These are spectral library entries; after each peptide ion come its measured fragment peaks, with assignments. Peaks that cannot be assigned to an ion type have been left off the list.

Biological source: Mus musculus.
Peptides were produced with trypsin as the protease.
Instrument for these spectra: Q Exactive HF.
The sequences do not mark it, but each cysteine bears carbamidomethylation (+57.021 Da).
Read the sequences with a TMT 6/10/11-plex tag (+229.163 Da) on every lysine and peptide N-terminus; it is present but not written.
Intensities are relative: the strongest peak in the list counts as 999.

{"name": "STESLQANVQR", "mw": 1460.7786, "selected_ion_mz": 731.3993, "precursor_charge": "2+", "mz": [101.07, 112.09, 158.09, 175.12, 186.09, 230.17, 242.15, 286.15, 289.21, 303.18, 317.20, 385.22, 390.25, 402.25, 418.25, 499.26, 516.29, 519.30, 547.29, 587.33, 606.33, 616.32, 634.33, 715.38, 719.42, 729.40, 747.41, 828.47, 847.47, 875.47, 915.50, 946.51, 1044.54, 1060.55, 1145.59], "relInt": [185, 93, 133, 727, 79, 999, 64, 199, 122, 113, 222, 63, 64, 74, 96, 105, 54, 88, 276, 134, 71, 164, 598, 106, 127, 89, 404, 96, 103, 332, 249, 205, 99, 264, 140], "annotation": ["immonium Q", "immonium R-NH3", "y1-NH3", "y1", "int. AN", "intact tag", "int. LQ", "y2-NH3", "a1", "y2", "b1", "y3-NH3", "a2", "y3", "b2", "y4-NH3", "y4", "a3", "b3", "y5", "a4", "b4-H2O", "b4", "y6", "a5", "b5-H2O", "b5", "y7", "a6", "b6", "y8", "b7", "y9", "b8", "y10"]}
Assignment confidence: 0.99

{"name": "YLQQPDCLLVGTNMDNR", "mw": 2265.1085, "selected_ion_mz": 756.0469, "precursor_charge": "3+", "mz": [101.07, 112.09, 133.04, 136.08, 158.09, 175.12, 185.09, 213.09, 230.17, 255.11, 272.14, 273.12, 289.16, 365.24, 373.12, 393.23, 404.19, 478.32, 486.20, 506.32, 606.38, 634.38, 649.27, 734.44, 750.32, 762.44, 789.33, 790.32, 807.34, 889.39, 906.41, 974.52, 1019.50, 1106.55, 1134.54], "relInt": [153, 51, 149, 109, 78, 275, 82, 313, 519, 88, 186, 50, 622, 68, 242, 334, 49, 55, 42, 476, 89, 730, 55, 161, 75, 999, 65, 42, 485, 41, 310, 202, 148, 70, 122], "annotation": ["immonium Q", "immonium R-NH3", "immonium C(cam)", "immonium Y", "y1-NH3", "y1", "int. PD-CO", "int. PD", "intact tag", "int. GTN-H2O", "y2-NH3", "int. GTN", "y2", "a1", "int. PDC", "b1", "y3", "a2", "int. PDCL", "b2", "a3", "b3", "y5", "a4", "y6", "b4", "y7-H2O", "y7-NH3", "y7", "y8-NH3", "y8", "b6", "y9", "a7", "b7"]}
Assignment confidence: 0.99

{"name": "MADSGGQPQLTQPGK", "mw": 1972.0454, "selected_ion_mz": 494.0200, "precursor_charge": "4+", "mz": [101.07, 115.05, 158.09, 186.09, 198.12, 226.12, 230.11, 230.17, 265.68, 333.22, 339.20, 361.21, 376.28, 432.25, 433.30, 530.35, 547.28, 616.30, 634.31, 641.39, 673.32, 691.33, 720.35, 748.35, 759.46, 848.41, 876.41], "relInt": [289, 39, 74, 85, 162, 760, 36, 631, 245, 78, 109, 257, 365, 273, 678, 999, 627, 180, 183, 139, 100, 264, 41, 267, 36, 140, 296], "annotation": ["immonium Q", "int. GG", "int. GQ-CO", "int. GQ", "int. QP-CO", "int. QP", "int. TQ", "intact tag", "y3++", "a1", "int. PQL", "b1", "y1", "b2", "y2", "y3", "b3", "b4-H2O", "b4", "y4-NH3", "b5-H2O", "b5", "a6", "b6", "y5", "a7", "b7"]}
Assignment confidence: 0.99

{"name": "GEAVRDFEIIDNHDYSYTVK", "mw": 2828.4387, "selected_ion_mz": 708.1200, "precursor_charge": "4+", "mz": [110.07, 120.08, 136.08, 223.11, 224.11, 230.17, 251.10, 252.11, 253.09, 367.14, 371.72, 376.28, 416.23, 429.24, 475.34, 482.16, 487.27, 567.29, 576.39, 586.34, 614.31, 623.84, 680.38, 737.89, 739.46, 785.91, 786.40, 794.91, 808.48, 826.49, 840.44, 989.55, 1104.58, 1116.56, 1133.58], "relInt": [999, 83, 157, 32, 34, 303, 62, 68, 112, 67, 32, 502, 69, 176, 282, 40, 90, 393, 345, 77, 211, 275, 151, 818, 184, 37, 75, 517, 33, 214, 92, 110, 61, 66, 65], "annotation": ["immonium H", "immonium F", "immonium Y", "int. YS-CO", "int. NH-CO", "intact tag", "int. YS", "int. NH", "int. HD", "int. DNH", "b5++", "y1", "b2", "b6++", "y2", "int. DNHD", "b3", "b8++", "y3", "b4", "b14+++", "b9++", "b10++", "b11++", "y4", "b12-H2O++", "b12-NH3++", "b12++", "y5-H2O", "y5", "b6-NH3", "y6", "y7", "b8-NH3", "b8"]}
Assignment confidence: 0.99

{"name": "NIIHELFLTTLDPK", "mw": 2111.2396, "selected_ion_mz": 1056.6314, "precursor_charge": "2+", "mz": [110.07, 120.08, 230.17, 316.22, 344.21, 376.28, 380.19, 429.30, 457.30, 473.33, 542.39, 570.38, 679.45, 707.44, 808.49, 836.48, 949.57, 1096.64], "relInt": [125, 126, 999, 41, 286, 397, 54, 178, 343, 924, 43, 265, 48, 108, 43, 166, 69, 42], "annotation": ["immonium H", "immonium F", "intact tag", "a1", "b1", "y1", "int. IHE", "a2", "b2", "y2", "a3", "b3", "a4", "b4", "a5", "b5", "b6", "b7"]}
Assignment confidence: 0.99